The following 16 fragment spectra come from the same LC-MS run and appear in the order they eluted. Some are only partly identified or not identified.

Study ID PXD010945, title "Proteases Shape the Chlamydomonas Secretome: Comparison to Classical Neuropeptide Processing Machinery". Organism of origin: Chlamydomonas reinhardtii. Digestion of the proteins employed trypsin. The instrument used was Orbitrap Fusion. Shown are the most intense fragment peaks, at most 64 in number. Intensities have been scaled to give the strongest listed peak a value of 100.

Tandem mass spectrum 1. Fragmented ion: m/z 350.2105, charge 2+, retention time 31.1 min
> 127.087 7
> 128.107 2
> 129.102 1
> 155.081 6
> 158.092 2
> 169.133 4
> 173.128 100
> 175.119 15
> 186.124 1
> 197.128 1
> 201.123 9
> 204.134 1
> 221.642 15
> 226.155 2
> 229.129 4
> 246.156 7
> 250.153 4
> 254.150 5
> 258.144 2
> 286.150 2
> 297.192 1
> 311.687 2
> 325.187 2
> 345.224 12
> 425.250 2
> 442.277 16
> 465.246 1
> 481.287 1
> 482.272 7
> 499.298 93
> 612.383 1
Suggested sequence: SLGPVAR
P(correct): 0.95
PTMs: none
Matched intensity: 96%
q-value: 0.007
Source protein: peptidylprolyl isomerase (CHLRE_03g189800v5, A8IRU6)
Residues whose order the peaks leave open: none
Matched peaks: y1 = 175.12, y2 = 246.16, y3 = 345.22, y4 = 442.28, y4^2 = 221.64, y5 = 499.30, y5^2 = 250.15, y6 = 612.38, b2 = 201.12, b3 = 258.14, y1-NH3 = 158.09, y2-NH3 = 229.13, y4-NH3 = 425.25, y5-NH3 = 482.27, a2 = 173.13, int(GP-CO) = 127.09, int(GP) = 155.08, int(PV-CO) = 169.13, int(PV) = 197.13, int(GPV) = 254.15, int(GPVA) = 325.19

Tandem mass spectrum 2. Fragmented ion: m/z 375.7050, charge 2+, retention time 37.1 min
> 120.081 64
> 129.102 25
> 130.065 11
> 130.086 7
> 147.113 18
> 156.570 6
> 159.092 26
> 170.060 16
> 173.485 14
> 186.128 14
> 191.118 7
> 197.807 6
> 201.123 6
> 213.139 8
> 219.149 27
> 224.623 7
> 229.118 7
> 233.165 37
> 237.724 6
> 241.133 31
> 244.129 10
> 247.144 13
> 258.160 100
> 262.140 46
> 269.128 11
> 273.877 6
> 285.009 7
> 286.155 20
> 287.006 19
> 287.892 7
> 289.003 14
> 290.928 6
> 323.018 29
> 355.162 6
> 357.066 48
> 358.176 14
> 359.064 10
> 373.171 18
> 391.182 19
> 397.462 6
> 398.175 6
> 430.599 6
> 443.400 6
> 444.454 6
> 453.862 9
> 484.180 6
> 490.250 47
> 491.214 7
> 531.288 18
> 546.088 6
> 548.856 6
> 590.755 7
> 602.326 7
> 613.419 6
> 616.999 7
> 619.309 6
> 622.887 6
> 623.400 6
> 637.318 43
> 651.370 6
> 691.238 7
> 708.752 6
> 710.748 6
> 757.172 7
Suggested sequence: unidentified

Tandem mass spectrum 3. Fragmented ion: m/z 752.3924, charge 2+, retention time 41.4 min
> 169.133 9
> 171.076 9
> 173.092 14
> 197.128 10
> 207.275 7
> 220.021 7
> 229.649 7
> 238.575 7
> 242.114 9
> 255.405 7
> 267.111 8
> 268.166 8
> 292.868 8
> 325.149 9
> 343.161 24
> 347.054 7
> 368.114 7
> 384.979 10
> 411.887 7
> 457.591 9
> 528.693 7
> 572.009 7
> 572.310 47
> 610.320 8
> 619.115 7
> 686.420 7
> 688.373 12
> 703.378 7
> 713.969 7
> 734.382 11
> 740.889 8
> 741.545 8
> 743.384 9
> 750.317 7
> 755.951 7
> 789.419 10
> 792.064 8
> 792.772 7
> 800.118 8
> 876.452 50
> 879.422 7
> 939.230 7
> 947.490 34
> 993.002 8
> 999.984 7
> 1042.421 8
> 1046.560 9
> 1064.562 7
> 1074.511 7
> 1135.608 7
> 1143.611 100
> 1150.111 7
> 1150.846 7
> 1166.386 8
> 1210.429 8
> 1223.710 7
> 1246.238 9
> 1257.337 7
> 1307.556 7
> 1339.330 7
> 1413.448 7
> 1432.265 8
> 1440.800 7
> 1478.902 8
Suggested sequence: no reliable match

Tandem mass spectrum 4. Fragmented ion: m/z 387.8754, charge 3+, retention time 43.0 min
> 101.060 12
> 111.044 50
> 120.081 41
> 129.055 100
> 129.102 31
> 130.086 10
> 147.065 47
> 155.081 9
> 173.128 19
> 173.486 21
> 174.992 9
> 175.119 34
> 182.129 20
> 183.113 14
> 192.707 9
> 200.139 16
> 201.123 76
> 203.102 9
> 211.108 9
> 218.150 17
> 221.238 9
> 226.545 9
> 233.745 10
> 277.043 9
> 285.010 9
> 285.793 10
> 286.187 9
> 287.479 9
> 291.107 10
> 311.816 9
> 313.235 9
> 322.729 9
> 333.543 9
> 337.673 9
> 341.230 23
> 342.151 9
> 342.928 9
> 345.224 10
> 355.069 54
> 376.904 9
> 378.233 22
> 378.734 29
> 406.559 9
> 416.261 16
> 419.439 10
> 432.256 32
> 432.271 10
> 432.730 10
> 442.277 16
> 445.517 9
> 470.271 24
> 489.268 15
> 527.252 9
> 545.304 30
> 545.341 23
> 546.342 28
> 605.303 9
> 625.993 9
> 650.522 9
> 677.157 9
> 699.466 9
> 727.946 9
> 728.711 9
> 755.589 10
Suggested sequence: no peptide assigned

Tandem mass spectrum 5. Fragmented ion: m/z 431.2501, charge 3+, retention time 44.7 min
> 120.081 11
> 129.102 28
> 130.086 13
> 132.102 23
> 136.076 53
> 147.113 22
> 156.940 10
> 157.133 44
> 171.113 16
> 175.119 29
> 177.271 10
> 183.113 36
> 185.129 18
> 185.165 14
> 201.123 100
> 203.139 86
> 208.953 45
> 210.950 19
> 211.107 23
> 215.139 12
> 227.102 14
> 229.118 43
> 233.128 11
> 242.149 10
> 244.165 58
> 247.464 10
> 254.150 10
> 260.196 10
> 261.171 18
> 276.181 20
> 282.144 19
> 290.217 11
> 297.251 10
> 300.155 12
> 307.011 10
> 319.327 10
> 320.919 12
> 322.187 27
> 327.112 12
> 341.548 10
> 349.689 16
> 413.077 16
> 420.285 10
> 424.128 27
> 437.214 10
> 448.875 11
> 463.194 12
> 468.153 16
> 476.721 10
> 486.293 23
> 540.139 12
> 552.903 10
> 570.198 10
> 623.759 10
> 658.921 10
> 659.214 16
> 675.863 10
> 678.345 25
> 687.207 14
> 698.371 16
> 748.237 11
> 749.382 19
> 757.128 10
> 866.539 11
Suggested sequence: no peptide assigned

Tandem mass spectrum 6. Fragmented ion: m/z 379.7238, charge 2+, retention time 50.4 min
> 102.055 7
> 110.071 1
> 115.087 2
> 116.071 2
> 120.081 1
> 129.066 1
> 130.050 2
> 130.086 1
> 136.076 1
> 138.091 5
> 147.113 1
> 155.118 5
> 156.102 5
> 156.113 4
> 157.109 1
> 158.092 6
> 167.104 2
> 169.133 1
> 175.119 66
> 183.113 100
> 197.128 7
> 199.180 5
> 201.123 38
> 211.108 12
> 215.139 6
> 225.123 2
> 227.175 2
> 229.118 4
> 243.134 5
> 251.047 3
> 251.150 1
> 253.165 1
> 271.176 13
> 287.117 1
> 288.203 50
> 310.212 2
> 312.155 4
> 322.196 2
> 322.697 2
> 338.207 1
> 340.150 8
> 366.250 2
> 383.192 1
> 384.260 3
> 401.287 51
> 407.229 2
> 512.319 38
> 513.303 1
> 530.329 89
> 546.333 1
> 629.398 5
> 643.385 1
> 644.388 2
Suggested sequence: no reliable match

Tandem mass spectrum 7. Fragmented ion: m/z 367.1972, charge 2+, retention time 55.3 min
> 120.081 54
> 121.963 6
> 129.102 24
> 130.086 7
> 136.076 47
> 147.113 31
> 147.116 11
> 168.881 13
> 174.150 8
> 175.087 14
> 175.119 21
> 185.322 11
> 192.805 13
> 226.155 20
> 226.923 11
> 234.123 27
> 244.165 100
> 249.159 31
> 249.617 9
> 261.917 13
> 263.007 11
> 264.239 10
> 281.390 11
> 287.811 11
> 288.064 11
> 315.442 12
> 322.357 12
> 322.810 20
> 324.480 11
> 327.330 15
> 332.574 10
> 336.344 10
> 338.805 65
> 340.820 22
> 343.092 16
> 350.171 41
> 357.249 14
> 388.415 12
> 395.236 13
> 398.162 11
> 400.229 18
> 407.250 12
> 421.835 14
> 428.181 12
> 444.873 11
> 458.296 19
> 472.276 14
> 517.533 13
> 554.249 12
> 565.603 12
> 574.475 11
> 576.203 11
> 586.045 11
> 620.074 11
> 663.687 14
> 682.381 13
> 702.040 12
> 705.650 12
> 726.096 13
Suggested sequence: no confident match

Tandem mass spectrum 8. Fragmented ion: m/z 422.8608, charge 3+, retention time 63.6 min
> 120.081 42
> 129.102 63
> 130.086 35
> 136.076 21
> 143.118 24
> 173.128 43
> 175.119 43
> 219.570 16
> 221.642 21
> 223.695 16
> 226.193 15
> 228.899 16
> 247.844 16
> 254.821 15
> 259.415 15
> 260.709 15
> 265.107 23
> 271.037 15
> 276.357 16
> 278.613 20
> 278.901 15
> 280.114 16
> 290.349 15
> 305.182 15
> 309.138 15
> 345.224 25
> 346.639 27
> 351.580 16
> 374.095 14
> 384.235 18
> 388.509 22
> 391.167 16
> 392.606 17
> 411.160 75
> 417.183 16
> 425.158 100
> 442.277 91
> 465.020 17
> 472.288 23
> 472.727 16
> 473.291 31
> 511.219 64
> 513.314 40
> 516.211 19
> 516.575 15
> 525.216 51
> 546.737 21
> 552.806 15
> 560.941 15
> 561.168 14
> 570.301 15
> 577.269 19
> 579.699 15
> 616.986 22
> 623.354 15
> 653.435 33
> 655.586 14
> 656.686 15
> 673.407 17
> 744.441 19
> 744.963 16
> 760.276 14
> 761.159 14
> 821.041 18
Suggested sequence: unknown

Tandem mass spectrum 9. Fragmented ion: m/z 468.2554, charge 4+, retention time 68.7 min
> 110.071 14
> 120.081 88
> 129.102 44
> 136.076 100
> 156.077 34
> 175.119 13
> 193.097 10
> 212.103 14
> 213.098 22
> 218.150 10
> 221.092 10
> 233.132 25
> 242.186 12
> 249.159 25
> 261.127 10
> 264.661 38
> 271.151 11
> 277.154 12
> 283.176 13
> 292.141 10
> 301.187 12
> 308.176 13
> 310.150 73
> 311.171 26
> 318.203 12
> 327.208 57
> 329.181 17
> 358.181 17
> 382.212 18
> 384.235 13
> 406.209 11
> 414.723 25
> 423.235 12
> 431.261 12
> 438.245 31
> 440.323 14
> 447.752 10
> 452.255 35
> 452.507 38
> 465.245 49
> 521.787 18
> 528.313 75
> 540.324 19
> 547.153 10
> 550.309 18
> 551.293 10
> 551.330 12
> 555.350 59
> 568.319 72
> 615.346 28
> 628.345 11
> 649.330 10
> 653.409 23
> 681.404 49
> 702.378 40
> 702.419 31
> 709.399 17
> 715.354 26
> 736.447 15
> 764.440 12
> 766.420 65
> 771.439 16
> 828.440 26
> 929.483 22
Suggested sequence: unidentified

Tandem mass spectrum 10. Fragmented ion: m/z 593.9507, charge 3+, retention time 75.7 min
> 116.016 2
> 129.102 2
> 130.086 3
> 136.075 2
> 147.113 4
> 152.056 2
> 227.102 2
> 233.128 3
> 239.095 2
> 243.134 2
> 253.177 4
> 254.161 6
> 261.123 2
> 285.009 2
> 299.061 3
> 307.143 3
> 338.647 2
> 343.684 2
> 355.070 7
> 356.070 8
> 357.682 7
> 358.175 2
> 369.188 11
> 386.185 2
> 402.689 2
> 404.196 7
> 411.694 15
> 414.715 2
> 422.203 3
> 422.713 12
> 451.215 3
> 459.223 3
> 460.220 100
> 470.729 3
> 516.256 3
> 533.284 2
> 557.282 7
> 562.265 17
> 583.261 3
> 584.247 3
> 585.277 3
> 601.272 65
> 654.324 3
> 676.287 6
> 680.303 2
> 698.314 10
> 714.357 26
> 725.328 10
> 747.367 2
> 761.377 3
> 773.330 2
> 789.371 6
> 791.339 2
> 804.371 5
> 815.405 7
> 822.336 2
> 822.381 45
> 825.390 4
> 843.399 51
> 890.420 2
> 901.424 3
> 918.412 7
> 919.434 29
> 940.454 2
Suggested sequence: unknown

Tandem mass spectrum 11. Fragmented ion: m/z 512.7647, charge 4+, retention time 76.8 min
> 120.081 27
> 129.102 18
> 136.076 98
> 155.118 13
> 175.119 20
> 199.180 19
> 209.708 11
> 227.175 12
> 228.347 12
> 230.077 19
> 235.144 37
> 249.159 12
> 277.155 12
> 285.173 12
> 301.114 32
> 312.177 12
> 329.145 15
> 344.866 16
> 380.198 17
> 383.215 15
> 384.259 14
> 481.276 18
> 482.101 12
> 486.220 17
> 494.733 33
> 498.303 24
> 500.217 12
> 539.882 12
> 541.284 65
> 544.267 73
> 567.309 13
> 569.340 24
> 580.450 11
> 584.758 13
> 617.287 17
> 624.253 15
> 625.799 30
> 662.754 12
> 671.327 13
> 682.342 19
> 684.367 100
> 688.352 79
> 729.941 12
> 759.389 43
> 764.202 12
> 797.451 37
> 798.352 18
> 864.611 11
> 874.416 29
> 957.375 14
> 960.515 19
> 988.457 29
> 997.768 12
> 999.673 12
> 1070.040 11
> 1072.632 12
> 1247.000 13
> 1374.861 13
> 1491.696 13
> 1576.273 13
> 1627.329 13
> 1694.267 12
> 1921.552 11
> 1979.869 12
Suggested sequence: none found

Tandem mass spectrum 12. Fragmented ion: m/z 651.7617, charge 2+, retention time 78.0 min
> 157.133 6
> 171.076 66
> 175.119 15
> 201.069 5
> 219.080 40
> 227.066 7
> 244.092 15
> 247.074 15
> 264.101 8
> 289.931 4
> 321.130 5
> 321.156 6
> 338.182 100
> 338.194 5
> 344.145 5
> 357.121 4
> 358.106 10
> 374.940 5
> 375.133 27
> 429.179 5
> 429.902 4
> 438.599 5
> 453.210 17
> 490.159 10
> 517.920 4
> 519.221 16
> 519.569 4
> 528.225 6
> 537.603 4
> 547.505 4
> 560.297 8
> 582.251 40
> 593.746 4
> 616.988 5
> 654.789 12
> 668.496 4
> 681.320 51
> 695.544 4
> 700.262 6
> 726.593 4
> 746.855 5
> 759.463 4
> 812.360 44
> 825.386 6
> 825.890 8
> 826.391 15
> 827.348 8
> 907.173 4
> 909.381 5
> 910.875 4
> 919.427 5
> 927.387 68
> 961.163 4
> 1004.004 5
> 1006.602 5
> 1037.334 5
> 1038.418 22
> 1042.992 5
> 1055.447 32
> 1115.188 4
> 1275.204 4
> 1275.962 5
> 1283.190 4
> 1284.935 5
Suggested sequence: no reliable match

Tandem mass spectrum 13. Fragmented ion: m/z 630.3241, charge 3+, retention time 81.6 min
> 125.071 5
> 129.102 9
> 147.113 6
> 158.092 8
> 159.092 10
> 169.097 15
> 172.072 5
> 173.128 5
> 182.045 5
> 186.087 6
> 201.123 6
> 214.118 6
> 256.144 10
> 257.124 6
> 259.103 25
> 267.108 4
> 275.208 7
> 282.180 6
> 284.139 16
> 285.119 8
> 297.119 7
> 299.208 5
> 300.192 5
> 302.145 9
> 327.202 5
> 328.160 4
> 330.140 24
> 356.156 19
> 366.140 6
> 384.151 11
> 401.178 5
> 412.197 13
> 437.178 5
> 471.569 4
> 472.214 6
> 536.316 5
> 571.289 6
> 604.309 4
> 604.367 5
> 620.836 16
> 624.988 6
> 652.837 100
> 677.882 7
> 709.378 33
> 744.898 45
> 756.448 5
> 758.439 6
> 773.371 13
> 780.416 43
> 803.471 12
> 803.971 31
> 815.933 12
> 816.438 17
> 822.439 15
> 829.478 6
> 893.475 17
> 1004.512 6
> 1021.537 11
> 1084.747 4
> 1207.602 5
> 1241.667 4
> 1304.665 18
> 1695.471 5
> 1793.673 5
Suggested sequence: no reliable match

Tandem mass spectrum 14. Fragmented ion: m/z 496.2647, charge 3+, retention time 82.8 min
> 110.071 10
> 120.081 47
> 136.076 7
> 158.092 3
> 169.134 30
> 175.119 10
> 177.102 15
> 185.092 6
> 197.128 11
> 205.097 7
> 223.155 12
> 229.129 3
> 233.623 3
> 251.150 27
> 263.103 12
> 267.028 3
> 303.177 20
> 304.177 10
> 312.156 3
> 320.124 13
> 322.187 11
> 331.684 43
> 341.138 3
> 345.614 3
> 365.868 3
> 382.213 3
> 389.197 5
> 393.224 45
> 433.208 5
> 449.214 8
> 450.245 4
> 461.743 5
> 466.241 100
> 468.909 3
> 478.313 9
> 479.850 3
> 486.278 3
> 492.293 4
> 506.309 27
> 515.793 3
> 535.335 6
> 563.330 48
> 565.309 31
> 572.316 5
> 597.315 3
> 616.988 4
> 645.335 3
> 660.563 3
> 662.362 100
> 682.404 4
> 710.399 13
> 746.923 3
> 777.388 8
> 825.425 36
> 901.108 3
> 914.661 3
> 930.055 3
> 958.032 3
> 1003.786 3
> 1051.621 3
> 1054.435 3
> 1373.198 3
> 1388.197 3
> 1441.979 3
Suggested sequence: no peptide assigned

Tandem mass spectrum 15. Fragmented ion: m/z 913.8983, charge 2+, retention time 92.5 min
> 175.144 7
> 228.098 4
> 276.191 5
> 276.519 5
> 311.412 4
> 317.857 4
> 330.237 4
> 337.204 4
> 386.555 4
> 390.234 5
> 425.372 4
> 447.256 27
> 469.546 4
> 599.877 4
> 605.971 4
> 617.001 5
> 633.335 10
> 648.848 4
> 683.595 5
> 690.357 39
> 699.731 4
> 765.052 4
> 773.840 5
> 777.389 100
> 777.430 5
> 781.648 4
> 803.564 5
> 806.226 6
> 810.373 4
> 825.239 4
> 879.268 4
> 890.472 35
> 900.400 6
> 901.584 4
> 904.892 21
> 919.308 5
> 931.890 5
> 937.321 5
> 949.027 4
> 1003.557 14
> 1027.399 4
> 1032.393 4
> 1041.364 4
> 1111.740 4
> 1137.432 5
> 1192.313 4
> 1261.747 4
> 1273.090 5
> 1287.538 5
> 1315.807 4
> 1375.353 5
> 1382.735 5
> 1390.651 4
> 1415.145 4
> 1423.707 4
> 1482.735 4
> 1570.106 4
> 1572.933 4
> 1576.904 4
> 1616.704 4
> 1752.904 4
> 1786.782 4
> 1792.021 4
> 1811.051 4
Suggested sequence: unassigned

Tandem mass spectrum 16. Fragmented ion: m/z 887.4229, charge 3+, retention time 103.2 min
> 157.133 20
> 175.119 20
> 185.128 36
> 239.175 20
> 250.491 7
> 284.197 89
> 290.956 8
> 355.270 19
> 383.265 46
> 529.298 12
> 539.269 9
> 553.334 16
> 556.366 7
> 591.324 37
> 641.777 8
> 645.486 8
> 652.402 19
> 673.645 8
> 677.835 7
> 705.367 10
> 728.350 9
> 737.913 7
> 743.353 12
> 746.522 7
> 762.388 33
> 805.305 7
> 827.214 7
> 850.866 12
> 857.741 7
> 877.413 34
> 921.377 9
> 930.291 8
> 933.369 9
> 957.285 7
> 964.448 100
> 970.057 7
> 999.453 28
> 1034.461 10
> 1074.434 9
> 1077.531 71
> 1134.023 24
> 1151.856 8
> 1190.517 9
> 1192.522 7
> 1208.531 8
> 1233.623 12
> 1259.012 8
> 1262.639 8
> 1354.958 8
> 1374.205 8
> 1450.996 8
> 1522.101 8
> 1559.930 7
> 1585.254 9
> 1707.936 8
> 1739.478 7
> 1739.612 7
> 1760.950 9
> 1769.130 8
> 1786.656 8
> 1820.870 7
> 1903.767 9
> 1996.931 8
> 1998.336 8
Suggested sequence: unknown